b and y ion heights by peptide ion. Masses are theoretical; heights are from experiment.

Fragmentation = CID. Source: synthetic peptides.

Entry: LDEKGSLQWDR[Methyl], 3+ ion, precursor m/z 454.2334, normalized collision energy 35
  871.45 6.0 b8
  743.39 12.0 b7
  630.31 5.0 b6
  624.30 57.0 y10(2+)
  618.30 12.0 y4
  586.78 2.0 b10(2+)
  566.79 100.0 y9(2+)
  543.28 5.0 b5
  529.27 3.0 b9(2+)
  502.27 7.0 y8(2+)
  490.24 70.0 y3
  486.26 2.0 b4
  438.22 3.0 y7(2+)
  436.23 38.0 b8(2+)
  409.71 1.0 y6(2+)
  372.20 8.0 b7(2+)
  366.20 4.0 y5(2+)
  358.16 18.0 b3
  309.65 9.0 y4(2+)
  304.16 10.0 y2
  245.62 9.0 y3(2+)
  229.12 18.0 b2
  189.13 6.0 y1

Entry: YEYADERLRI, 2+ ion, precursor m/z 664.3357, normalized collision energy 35
  1196.57 1.0 b9
  1040.47 7.0 b8
  1035.56 2.0 y8
  927.38 6.0 b7
  872.49 2.0 y7
  801.46 4.0 y6
  771.28 3.0 b6
  686.43 29.0 y5
  642.24 25.0 b5
  598.79 35.0 b9(2+)
  582.80 5.0 y9(2+)
  557.39 18.0 y4
  527.21 5.0 b4
  518.28 100.0 y8(2+)
  456.18 8.0 b3
  436.75 5.0 y7(2+)
  401.29 8.0 y3
  343.72 65.0 y5(2+)
  293.11 19.0 b2
  288.20 9.0 y2

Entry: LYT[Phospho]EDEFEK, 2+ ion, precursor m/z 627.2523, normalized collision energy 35
  1140.41 11.0 y8
  1107.39 4.0 b8
  978.35 23.0 b7
  977.35 100.0 y7
  831.28 3.0 b6
  796.34 43.0 y6
  702.24 9.0 b5
  667.29 49.0 y5
  587.21 10.0 b4
  570.71 24.0 y8(2+)
  552.27 19.0 y4
  458.17 23.0 b3
  423.22 23.0 y3
  277.15 34.0 b2
  276.16 5.0 y2

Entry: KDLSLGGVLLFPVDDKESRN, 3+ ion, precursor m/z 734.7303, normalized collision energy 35
  1454.83 2.6 b14
  1339.80 3.9 b13
  1319.66 2.6 y11
  1240.73 1.3 b12
  1206.57 13.2 y10
  1143.68 19.7 b11
  1059.51 59.2 y9
  1037.54 54.0 y19(2+)
  1035.57 100.0 b19(2+)
  996.61 31.6 b10
  980.03 92.1 y18(2+)
  962.45 17.1 y8
  957.51 21.1 b18(2+)
  923.49 19.7 y17(2+)
  914.00 31.6 b17(2+)
  883.52 23.7 b9
  879.97 10.5 y16(2+)
  863.39 18.4 y7
  823.43 23.7 y15(2+)
  794.92 10.5 y14(2+)
  785.43 6.6 b15(2+)
  770.44 17.1 b8
  766.41 6.6 y13(2+)
  748.36 6.6 y6
  727.92 6.6 b14(2+)
  716.88 84.2 y12(2+)
  671.37 35.5 b7
  670.40 57.9 b13(2+)
  660.33 26.3 y11(2+)
  633.33 34.2 y5
  620.87 14.5 b12(2+)
  614.35 10.5 b6
  603.79 26.3 y10(2+)
  572.34 10.5 b11(2+)
  557.33 11.8 b5
  530.26 39.5 y9(2+)
  505.24 7.9 y4
  498.81 7.9 b10(2+)
  481.73 2.6 y8(2+)
  444.25 3.9 b4
  442.27 5.3 b9(2+)
  432.20 5.3 y7(2+)
  385.72 5.3 b8(2+)
  376.19 7.9 y3
  374.68 7.9 y6(2+)
  357.21 7.9 b3
  317.17 9.2 y5(2+)
  289.16 2.6 y2
  279.17 1.3 b5(2+)
  244.13 9.2 b2

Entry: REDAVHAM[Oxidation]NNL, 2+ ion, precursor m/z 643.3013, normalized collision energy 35
  926.41 7.0 b8
  885.42 7.0 y8
  814.39 3.0 y7
  779.38 18.0 b7
  715.32 28.0 y6
  708.34 37.0 b6
  578.26 100.0 y5
  571.28 40.0 b5
  520.73 17.0 b9(2+)
  507.22 9.0 y4
  472.22 8.0 b4
  463.71 10.0 b8(2+)
  401.18 12.0 b3
  390.19 4.0 b7(2+)
  360.19 4.0 y3
  354.67 3.0 b6(2+)
  286.15 2.0 b2

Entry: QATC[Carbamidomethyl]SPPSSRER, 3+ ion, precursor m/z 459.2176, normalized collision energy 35
  742.32 6.2 b7
  731.38 12.5 y6
  634.33 6.2 y5
  624.29 15.6 y11(2+)
  601.27 6.2 b11(2+)
  588.77 100.0 y10(2+)
  538.25 65.6 y9(2+)
  458.24 3.1 y8(2+)
  366.19 43.7 y6(2+)
  317.67 3.1 y5(2+)
  301.15 15.6 b3
  200.10 6.2 b2
  175.12 9.4 y1

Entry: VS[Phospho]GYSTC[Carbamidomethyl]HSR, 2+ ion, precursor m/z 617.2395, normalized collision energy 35
  1059.36 2.0 b9
  972.33 1.0 b8
  967.41 4.0 y8
  910.38 2.0 y7
  747.32 17.0 y6
  660.29 6.0 y5
  574.19 8.0 b5
  567.71 93.0 y9(2+)
  559.24 100.0 y4
  530.18 3.0 b9(2+)
  487.16 5.0 b4
  486.67 7.0 b8(2+)
  484.21 61.0 y8(2+)
  455.70 5.0 y7(2+)
  399.21 5.0 y3
  374.16 2.0 y6(2+)
  267.07 2.0 b2
  262.15 6.0 y2
  175.12 1.0 y1

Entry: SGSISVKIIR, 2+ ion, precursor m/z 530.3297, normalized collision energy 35
  915.60 4.0 y8
  885.54 10.0 b9
  828.57 9.0 y7
  772.46 9.0 b8
  715.48 100.0 y6
  659.37 2.0 b7
  628.45 34.0 y5
  486.81 14.0 y9(2+)
  458.30 42.0 y8(2+)
  432.21 6.0 b5
  414.79 41.0 y7(2+)
  401.29 28.0 y3
  386.73 2.0 b8(2+)
  358.24 13.0 y6(2+)
  345.18 4.0 b4
  288.20 11.0 y2
  232.09 11.0 b3
  175.12 9.0 y1

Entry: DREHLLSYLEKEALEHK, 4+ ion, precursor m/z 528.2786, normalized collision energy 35
  1256.63 4.0 b10
  1127.58 3.0 b9
  1014.50 6.0 b8
  983.52 3.0 y8
  913.97 27.0 b15(2+)
  855.46 4.0 y14(2+)
  854.47 5.0 y7
  851.44 7.0 b7
  849.45 13.0 b14(2+)
  792.90 13.0 b13(2+)
  786.94 10.0 y13(2+)
  764.40 15.0 b6
  757.39 6.0 b12(2+)
  730.39 55.0 y12(2+)
  726.38 39.0 y6
  692.86 15.0 b11(2+)
  673.85 84.0 y11(2+)
  665.69 41.0 y16(3+)
  655.33 73.0 b16(3+)
  651.32 51.0 b5
  630.34 18.0 y10(2+)
  628.82 86.0 b10(2+)
  613.66 9.0 y15(3+)
  609.65 25.0 b15(3+)
  597.34 34.0 y5
  570.65 7.0 y14(3+)
  566.63 11.0 b14(3+)
  564.30 21.0 b9(2+)
  548.80 16.0 y9(2+)
  538.24 100.0 b4
  507.75 21.0 b8(2+)
  505.26 27.0 b12(3+)
  492.26 21.0 y8(2+)
  487.26 7.0 y12(3+)
  462.25 7.0 b11(3+)
  449.57 20.0 y11(3+)
  427.74 11.0 y7(2+)
  426.22 22.0 b7(2+)
  420.56 3.0 y10(3+)
  419.55 3.0 b10(3+)
  413.21 7.0 y3
  401.18 5.0 b3
  382.71 59.0 b6(2+)
  376.53 2.0 b9(3+)
  366.20 1.0 y9(3+)
  363.69 8.0 y6(2+)
  338.84 2.0 b8(3+)
  328.51 3.0 y8(3+)
  326.16 62.0 b5(2+)
  299.17 2.0 y5(2+)
  285.50 4.0 y7(3+)
  284.17 19.0 y2
  272.14 3.0 b2
  269.62 22.0 b4(2+)
  263.65 3.0 y4(2+)
  255.47 23.0 b6(3+)
  242.80 2.0 y6(3+)
  201.09 8.0 b3(2+)
  199.78 6.0 y5(3+)